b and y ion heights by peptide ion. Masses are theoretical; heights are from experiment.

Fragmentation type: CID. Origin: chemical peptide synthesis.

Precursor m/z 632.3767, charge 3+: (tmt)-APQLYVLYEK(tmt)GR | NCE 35
[295.203,8] y3++
[301.207,11] b1
[359.724,1] y4++
[441.256,2] y5++
[497.798,4] y6++
[526.319,10] b3
[547.332,5] y7++
[589.398,6] y3
[639.403,14] b4
[685.406,3] y9++
[718.441,4] y4
[749.435,4] y10++
[797.961,100] y11++
[802.466,13] b5
[832.495,5] b10++
[861.006,9] b11++
[881.504,10] y5
[901.534,9] b6
[994.588,9] y6
[1014.619,4] b7
[1093.657,4] y7
[1177.682,1] b8
[1256.720,3] y8

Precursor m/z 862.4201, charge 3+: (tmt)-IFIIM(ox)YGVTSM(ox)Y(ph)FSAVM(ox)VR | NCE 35
[274.187,9] y2
[339.684,2] y6++
[343.254,8] b1
[413.218,4] y7++
[421.223,59] y3
[490.323,11] b2
[520.291,46] y4
[534.733,3] y8++
[591.328,43] y5
[603.407,21] b3
[608.251,22] y9++
[651.767,51] y10++
[678.360,50] y6
[702.290,62] y11++
[716.491,36] b4
[751.825,16] y12++
[780.335,30] y13++
[825.429,80] y7
[861.867,1] y14++
[863.526,7] b5
[935.385,20] y15++
[991.927,9] y16++
[1026.590,28] b6
[1048.469,13] y17++
[1068.458,36] y8
[1083.611,100] b7
[1122.003,9] y18++
[1182.679,92] b8
[1215.494,17] y9
[1283.727,39] b9
[1302.526,18] y10
[1370.759,4] b10
[1403.573,9] y11
[1502.642,1] y12
[1517.795,2] b11
[1559.663,2] y13

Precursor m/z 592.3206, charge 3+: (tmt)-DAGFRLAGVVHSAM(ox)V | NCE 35
[265.122,7] y2
[336.159,1] y3
[345.197,6] b1
[388.716,2] b5++
[423.191,2] y4
[443.726,1] y9++
[445.258,1] b6++
[473.256,1] b3
[480.777,18] b7++
[509.288,1] b8++
[558.822,32] b9++
[560.250,100] y5
[578.319,3] y11++
[608.356,14] b10++
[659.318,2] y6
[676.885,38] b11++
[715.882,9] y14++
[720.401,17] b12++
[755.920,31] b13++
[758.387,1] y7
[815.408,1] y8
[829.438,1] b14++
[999.529,1] y10
[1215.705,1] b10